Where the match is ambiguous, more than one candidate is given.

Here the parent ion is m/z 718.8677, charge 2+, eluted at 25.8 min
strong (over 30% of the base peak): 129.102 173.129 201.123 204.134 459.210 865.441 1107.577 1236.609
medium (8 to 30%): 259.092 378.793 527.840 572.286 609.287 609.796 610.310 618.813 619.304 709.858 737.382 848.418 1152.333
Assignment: SLEEIQKEFEGK
Est. probability: 99%
Modified residues: none
Mass error: +1.0 ppm
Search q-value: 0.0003
Taxon: Eubacterium maltosivorans
Order not shown by the fragments: S1-L2, E8-E10, G11-K12
Annotation:
204.134: y2 +GK
609.287: y5 +EFE
737.382: y6 +K
865.441: y7 +Q
1107.577: y9 +EI
1236.609: y10 +E
618.813: y10++
201.123: b2 +SL
459.210: b4 +EE
129.102: y1-H2O
848.418: y7-NH3
173.129: a2
709.858: p-H2O++
259.092: EE internal

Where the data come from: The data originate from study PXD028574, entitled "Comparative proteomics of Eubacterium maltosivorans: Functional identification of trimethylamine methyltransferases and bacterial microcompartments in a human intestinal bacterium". Sample from Eubacterium maltosivorans. The sample: material: cells; medium: basal medium with 2.5 g/L peptone and 2.5 g/L yeast extract; treatment: carnitine; dose: 20 mM; time: late exponential phase. Digestion of the proteins employed trypsin. MS instrument: Orbitrap Exploris 480 | fragmentation: HCD.